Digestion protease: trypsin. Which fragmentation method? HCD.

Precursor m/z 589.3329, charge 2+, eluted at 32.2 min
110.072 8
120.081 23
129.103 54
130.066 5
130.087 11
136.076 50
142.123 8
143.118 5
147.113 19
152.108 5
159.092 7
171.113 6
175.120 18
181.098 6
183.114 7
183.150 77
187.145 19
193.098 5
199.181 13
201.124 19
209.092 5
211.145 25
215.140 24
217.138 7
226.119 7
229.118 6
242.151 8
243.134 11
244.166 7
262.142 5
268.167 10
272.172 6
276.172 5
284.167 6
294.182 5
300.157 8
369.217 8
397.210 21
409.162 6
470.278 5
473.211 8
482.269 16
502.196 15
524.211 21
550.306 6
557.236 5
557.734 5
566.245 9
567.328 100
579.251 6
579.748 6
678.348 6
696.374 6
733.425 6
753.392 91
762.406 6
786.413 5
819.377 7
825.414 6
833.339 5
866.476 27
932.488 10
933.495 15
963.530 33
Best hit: LTPIGEPPTPR (0.50) or ITPIGEPPTPR (0.50)
The sequence fits with Ile and with Leu.
Precursor neutral mass: 1176.651 Da
Peaks accounted for, assuming the first:
110.072 8 ?
120.081 23 ?
129.103 54 ?
130.066 5 ?
130.087 11 ?
136.076 50 ?
142.123 8 ?
143.118 5 ?
147.113 19 ?
152.108 5 ?
159.092 7 ?
171.113 6 ?
175.120 18 y1
181.098 6 ?
183.114 7 ?
183.150 77 ?
187.145 19 a2
193.098 5 ?
199.181 13 ?
201.124 19 ?
209.092 5 ?
211.145 25 ?
215.140 24 b2
217.138 7 ?
226.119 7 ?
229.118 6 ?
242.151 8 ?
243.134 11 ?
244.166 7 ?
262.142 5 ?
268.167 10 int PIG
272.172 6 y2
276.172 5 ?
284.167 6 y5++
294.182 5 b3-H2O
300.157 8 int IGE
369.217 8 int TPIG
397.210 21 int PIGE
409.162 6 ?
470.278 5 y4
473.211 8 ?
482.269 16 y9++
502.196 15 ?
524.211 21 ?
550.306 6 y5-NH3
557.236 5 ?
557.734 5 ?
566.245 9 ?
567.328 100 y5
579.251 6 ?
579.748 6 ?
678.348 6 ?
696.374 6 y6
733.425 6 ?
753.392 91 y7
762.406 6 ?
786.413 5 ?
819.377 7 ?
825.414 6 ?
833.339 5 ?
866.476 27 y8
932.488 10 ?
933.495 15 ?
963.530 33 y9